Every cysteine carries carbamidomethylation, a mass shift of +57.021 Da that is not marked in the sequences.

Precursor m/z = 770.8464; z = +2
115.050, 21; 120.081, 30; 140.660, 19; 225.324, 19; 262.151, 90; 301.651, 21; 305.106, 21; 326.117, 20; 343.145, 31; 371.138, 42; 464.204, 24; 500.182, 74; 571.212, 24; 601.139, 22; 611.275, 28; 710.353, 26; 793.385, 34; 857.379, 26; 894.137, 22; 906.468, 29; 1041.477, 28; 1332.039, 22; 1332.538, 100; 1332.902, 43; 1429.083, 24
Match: CN[Ammonia-loss]IEAIM[Oxidation]VFSDSR (confidence 75%)
Labelled peaks:
Imm-F	120.08
y2	262.15
a3	343.15
b3	371.14
y4	464.20
b4	500.18
b5	571.21
y5	611.28
y6	710.35
y7-CH4SO	793.39
y7	857.38
y8-CH4SO	906.47

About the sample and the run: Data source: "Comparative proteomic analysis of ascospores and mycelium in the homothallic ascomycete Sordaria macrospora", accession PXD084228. Sample organism: Sordaria macrospora. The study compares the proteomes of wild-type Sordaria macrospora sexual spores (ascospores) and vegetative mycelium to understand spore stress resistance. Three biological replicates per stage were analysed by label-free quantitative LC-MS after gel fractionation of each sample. Sample details: genotype: wild type; medium: SWG medium. Cleavage enzyme: trypsin. Instrument: Q Exactive HF; fragmentation: HCD.